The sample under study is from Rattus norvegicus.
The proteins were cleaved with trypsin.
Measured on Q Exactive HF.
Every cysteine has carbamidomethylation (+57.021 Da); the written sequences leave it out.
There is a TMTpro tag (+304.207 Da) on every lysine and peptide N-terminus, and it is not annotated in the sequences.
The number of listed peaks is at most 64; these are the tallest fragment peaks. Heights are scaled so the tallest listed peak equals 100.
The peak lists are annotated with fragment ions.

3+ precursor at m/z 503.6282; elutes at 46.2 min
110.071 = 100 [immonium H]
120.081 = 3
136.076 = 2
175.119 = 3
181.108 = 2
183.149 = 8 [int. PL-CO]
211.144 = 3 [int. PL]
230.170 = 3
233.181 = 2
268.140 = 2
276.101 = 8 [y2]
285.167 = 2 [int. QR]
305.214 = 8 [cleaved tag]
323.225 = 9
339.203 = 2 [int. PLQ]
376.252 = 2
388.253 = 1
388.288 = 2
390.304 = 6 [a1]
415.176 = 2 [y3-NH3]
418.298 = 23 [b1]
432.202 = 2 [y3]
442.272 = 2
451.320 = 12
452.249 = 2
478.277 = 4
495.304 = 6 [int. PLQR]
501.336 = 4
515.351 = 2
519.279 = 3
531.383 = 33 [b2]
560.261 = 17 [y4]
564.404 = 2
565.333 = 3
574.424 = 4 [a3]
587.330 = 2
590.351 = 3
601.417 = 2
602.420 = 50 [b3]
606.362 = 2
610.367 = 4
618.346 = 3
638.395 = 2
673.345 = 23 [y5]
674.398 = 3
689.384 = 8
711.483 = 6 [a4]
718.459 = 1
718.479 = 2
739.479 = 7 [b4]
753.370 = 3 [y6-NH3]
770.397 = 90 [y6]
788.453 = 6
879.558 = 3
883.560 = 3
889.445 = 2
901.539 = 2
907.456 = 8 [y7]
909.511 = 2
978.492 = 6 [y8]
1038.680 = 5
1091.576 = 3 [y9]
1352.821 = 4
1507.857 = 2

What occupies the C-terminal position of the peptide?
Cysteine, C.

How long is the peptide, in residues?
10 residues.

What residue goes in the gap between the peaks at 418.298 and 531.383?
A residue mass of 113.084, that of leucine or isoleucine (L/I), matches the observed gap of 113.085.

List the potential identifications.
* LLAHPLQRPC, 0.99

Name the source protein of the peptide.
BRISC and BRCA1-A complex member 1 (Babam1, Q5XIJ6), residues 303 to 312.

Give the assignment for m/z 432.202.
m/z 432.202 is assigned as y3, that is, the last 3 residues (RPC), charge 1+.

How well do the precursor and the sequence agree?
Theory gives m/z 503.6279; the error is then +0.6 ppm.

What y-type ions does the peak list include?
y2, y3, y4, y5, y6, y7, y8 and y9.